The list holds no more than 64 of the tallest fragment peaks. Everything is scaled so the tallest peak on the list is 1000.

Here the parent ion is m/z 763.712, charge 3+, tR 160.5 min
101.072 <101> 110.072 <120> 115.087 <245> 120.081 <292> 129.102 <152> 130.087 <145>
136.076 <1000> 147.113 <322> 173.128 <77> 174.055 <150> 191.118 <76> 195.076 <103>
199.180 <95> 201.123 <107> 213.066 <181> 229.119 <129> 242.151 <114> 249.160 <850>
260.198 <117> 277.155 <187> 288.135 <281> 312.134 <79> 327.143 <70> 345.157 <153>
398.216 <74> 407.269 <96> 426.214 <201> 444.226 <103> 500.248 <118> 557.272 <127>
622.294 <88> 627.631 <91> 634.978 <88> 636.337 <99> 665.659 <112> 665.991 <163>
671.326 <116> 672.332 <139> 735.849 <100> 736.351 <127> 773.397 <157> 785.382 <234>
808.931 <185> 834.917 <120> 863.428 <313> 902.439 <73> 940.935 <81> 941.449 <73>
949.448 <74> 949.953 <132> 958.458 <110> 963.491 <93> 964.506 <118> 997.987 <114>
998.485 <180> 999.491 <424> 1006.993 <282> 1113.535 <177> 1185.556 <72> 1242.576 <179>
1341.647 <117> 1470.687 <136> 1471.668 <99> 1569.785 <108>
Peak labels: 147.113 y1 +K; 260.198 y2 +L; 407.269 y3 +F; 636.337 y5 +ND; 773.397 y6 +H; 902.439 y7 +E; 999.491 y8 +P; 500.248 y8^2+; 1113.535 y9 +N; 557.272 y9^2+; 1242.576 y10 +E; 1341.647 y11 +V; 671.326 y11^2+; 1470.687 y12 +E; 735.849 y12^2+; 785.382 y13^2+ +V; 834.917 y14^2+ +V; 863.428 y15^2+ +G; 958.458 y16^2+ +W(+3.99); 1006.993 y17^2+ +P; 277.155 b2 +LY; 129.102 y1-H2O; 130.087 y1-NH3; 949.953 y16-NH3^2+; 997.987 y17-H2O^2+; 998.485 y17-NH3^2+; 249.160 a2; 201.123 internal VE-CO; 229.119 internal VE; 288.135 internal PW(+3.99); 345.157 internal PW(+3.99)G; 444.226 internal PW(+3.99)GV; 672.332 internal PW(+3.99)GVVE; 110.072 imm H; 120.081 imm F; 136.076 imm Y; 736.351 y12^2+ M+1
Candidates, best first: {"LYPW(+3.99)GVVEVENPEHNDFLK": "90%"}
Formula: C106H153N25O32
Monoisotopic mass: 2288.1113 Da
Measured neutral mass: 2288.114 Da
Order not shown by the fragments: L1-Y2, N15-D16

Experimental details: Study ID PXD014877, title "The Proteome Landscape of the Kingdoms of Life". Experimental condition: organism: Gallus gallus; fraction: high-pH fraction 7. Digestion enzyme: trypsin. Which instrument and fragmentation? Q Exactive and HCD.